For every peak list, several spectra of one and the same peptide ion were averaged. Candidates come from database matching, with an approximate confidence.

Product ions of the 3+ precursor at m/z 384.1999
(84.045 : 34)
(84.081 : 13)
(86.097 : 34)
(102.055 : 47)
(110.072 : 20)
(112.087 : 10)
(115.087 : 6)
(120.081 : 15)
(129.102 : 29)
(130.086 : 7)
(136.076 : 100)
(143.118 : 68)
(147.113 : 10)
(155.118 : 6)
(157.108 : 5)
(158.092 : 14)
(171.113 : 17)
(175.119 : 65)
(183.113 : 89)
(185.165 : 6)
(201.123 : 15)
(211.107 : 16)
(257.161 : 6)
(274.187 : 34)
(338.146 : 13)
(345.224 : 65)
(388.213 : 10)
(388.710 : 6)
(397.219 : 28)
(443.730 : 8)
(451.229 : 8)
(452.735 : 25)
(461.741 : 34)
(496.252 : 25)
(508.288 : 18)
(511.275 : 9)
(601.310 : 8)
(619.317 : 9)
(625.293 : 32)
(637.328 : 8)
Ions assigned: 175.119 -> y1 +R, 274.187 -> y2 +V, 345.224 -> y3 +A, 508.288 -> y4 +Y, 637.328 -> y5 +E, 397.219 -> y6^2 +R, 461.741 -> y7^2 +E, 511.275 -> y8^2 +V, 157.108 -> y1-H2O, 158.092 -> y1-NH3, 257.161 -> y2-NH3, 619.317 -> y5-H2O, 388.213 -> y6-H2O^2, 388.710 -> y6-NH3^2, 452.735 -> y7-H2O^2, 211.107 -> b2-H2O, 496.252 -> b4-H2O, 625.293 -> b5-H2O, 102.055 -> a1, 201.123 -> a2, 143.118 -> internal AV-CO, 171.113 -> internal AV, 84.045 -> immonium E-H2O, 112.087 -> immonium R-NH3, 136.076 -> immonium Y
Proposed peptides: {"EVEREYAVR": 0.99}
Molecular formula: C49H79N15O17
Theoretical neutral mass: 1149.5778 Da
Matched intensity: 72%
Cleavages seen: 8 of 8
Protein: Ribosomal large subunit pseudouridine synthase B (rluB, P37765)

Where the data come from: The sample was sourced from Escherichia coli. Method used for fragmentation: HCD.